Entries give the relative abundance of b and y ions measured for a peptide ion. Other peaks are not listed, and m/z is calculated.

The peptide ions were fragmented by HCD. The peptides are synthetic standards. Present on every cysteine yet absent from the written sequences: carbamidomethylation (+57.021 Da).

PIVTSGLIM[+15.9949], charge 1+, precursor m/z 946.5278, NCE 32
166.053 / 0.33 (y1) | 211.144 / 0.96 (b2) | 279.137 / 0.76 (y2) | 310.213 / 0.87 (b3) | 392.221 / 0.10 (y3) | 411.260 / 0.48 (b4) | 449.243 / 0.11 (y4) | 498.292 / 0.18 (b5) | 536.275 / 0.16 (y5) | 555.314 / 0.75 (b6) |
637.323 / 0.20 (y6) | 668.398 / 1.00 (b7) | 736.391 / 0.07 (y7) | 781.482 / 0.28 (b8)

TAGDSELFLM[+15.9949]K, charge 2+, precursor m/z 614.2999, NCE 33
147.113 / 0.20 (y1) | 173.092 / 1.00 (b2) | 230.114 / 0.16 (b3) | 294.148 / 0.56 (y2) | 345.140 / 0.12 (b4) | 407.232 / 0.43 (y3) | 432.173 / 0.03 (b5) | 528.258 / 0.02 (y9(2+)) | 554.301 / 0.45 (y4) | 561.215 / 0.03 (b6) |
667.385 / 0.31 (y5) | 674.299 / 0.03 (b7) | 796.427 / 0.15 (y6) | 821.368 / 0.03 (b8) | 883.459 / 0.28 (y7) | 998.486 / 0.12 (y8) | 1055.508 / 0.68 (y9) | 1126.545 / 0.08 (y10)

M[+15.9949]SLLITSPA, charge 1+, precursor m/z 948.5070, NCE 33
187.108 / 0.14 (y2) | 235.075 / 0.38 (b2) | 274.140 / 0.05 (y3) | 348.159 / 1.00 (b3) | 375.187 / 0.01 (y4) | 461.243 / 0.54 (b4) | 574.327 / 0.09 (b5) | 675.375 / 0.04 (b6) | 762.407 / 0.02 (b7)

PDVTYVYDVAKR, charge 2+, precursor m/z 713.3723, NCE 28
175.119 / 0.18 (y1) | 213.087 / 1.00 (b2) | 303.214 / 0.05 (y2) | 312.155 / 0.77 (b3) | 374.251 / 0.08 (y3) | 413.203 / 0.35 (b4) | 473.319 / 0.30 (y4) | 507.274 / 0.06 (y8(2+)) | 557.798 / 0.14 (y9(2+)) | 576.266 / 0.27 (b5) |
588.346 / 0.20 (y5) | 607.332 / 0.33 (y10(2+)) | 664.846 / 0.13 (y11(2+)) | 675.335 / 0.15 (b6) | 751.410 / 0.99 (y6) | 838.398 / 0.04 (b7) | 850.478 / 0.93 (y7) | 953.425 / 0.08 (b8) | 1013.541 / 0.99 (y8) | 1052.494 / 0.02 (b9) |
1114.589 / 0.97 (y9) | 1213.658 / 0.26 (y10) | 1328.684 / 0.17 (y11)

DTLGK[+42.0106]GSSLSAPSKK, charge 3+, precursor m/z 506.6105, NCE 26
147.113 / 0.03 (y1) | 217.082 / 0.19 (b2) | 230.150 / 0.03 (y4(2+)) | 275.208 / 0.01 (y2) | 309.184 / 0.03 (y6(2+)) | 330.166 / 0.02 (b3) | 409.243 / 0.01 (y8(2+)) | 459.293 / 0.12 (y4) | 481.269 / 0.16 (y10(2+)) | 530.330 / 0.05 (y5) |
557.293 / 0.02 (b5) | 566.322 / 0.14 (y11(2+)) | 594.833 / 1.00 (y12(2+)) | 617.362 / 0.17 (y6) | 651.375 / 0.82 (y13(2+)) | 730.446 / 0.03 (y7) | 817.478 / 0.03 (y8) | 904.510 / 0.03 (y9) | 961.531 / 0.11 (y10)

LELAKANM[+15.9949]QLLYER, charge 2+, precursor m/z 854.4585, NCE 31
175.119 / 0.25 (y1) | 243.134 / 1.00 (b2) | 304.162 / 0.12 (y2) | 356.218 / 0.71 (b3) | 427.255 / 0.29 (b4) | 467.225 / 0.42 (y3) | 555.350 / 0.08 (b5) | 580.309 / 0.29 (y4) | 626.387 / 0.29 (b6) | 641.335 / 0.50 (y10(2+)) |
676.853 / 0.42 (y11(2+)) | 693.393 / 0.17 (y5) | 733.395 / 0.62 (y12(2+)) | 740.430 / 0.08 (b7) | 797.917 / 0.12 (y13(2+)) | 821.452 / 0.17 (y6) | 887.466 / 0.04 (b8) | 968.487 / 0.12 (y7) | 1082.530 / 0.46 (y8) | 1153.567 / 0.83 (y9) |
1281.662 / 0.29 (y10) | 1352.699 / 0.17 (y11)

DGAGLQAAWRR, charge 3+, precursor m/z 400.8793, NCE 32
173.056 / 0.32 (b2) | 175.119 / 0.26 (y1) | 244.093 / 0.04 (b3) | 259.153 / 0.01 (y3(2+)) | 294.672 / 0.03 (y4(2+)) | 330.190 / 0.08 (y5(2+)) | 394.220 / 0.30 (y6(2+)) | 450.762 / 0.15 (y7(2+)) | 479.272 / 1.00 (y8(2+)) | 514.791 / 0.33 (y9(2+)) |
517.299 / 0.02 (y3) | 543.302 / 0.12 (y10(2+)) | 588.336 / 0.03 (y4) | 659.374 / 0.05 (y5) | 787.432 / 0.02 (y6)

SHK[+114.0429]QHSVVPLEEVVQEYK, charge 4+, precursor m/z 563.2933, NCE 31
147.113 / 0.16 (y1) | 225.098 / 0.09 (b2) | 310.176 / 0.27 (y2) | 333.676 / 0.08 (y5(2+)) | 372.197 / 0.11 (b9(3+)) | 383.211 / 0.03 (y6(2+)) | 439.219 / 0.14 (y3) | 459.731 / 0.13 (b7(2+)) | 467.236 / 0.04 (b3) | 509.265 / 1.00 (b8(2+)) |
557.791 / 0.31 (b9(2+)) | 567.277 / 0.32 (y4) | 614.333 / 0.46 (b10(2+)) | 666.346 / 0.64 (y5) | 678.855 / 0.46 (b11(2+)) | 732.354 / 0.04 (b5) | 743.376 / 0.57 (b12(2+)) | 759.906 / 0.06 (y13(2+)) | 765.414 / 0.27 (y6) | 792.910 / 0.10 (b13(2+)) |
894.457 / 0.18 (y7) | 918.454 / 0.06 (b7) | 1017.522 / 0.35 (b8) | 1023.499 / 0.07 (y8)